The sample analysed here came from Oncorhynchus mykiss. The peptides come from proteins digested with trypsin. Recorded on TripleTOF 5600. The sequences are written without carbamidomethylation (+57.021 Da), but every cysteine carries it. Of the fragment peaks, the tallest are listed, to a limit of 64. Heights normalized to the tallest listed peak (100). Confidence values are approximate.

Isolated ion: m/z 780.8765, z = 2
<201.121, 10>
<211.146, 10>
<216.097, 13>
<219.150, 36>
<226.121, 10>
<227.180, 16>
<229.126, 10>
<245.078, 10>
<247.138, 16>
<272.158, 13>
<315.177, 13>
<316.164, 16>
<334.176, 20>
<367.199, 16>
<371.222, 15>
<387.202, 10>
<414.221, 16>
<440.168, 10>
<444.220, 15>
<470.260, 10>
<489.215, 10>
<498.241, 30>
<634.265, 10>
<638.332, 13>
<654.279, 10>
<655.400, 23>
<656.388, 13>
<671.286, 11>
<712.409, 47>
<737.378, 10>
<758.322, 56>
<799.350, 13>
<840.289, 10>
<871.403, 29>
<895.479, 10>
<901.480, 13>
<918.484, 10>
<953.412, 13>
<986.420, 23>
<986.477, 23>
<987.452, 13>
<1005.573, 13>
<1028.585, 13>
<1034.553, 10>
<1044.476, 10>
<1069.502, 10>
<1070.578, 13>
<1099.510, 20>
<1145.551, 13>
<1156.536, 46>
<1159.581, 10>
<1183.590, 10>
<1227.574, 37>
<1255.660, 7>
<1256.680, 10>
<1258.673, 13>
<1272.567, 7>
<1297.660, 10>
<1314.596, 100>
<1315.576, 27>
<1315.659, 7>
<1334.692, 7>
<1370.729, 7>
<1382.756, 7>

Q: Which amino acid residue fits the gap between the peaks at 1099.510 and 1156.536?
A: The spacing of 57.026 matches glycine (G), whose residue mass is 57.021.

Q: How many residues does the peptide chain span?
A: Peptide length = 14 residues.

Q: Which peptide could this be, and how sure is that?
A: VFSAGLDIMEMYGK
Probability correct: 99%

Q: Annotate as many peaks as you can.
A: 367.199 -> y3, 498.241 -> y4, 758.322 -> y6, 871.403 -> y7, 986.420 -> y8, 1099.510 -> y9, 1156.536 -> y10, 1227.574 -> y11, 1314.596 -> y12, 334.176 -> b3, 316.164 -> b3-H2O, 387.202 -> b4-H2O, 444.220 -> b5-H2O, 219.150 -> a2, 216.097 -> internal SAG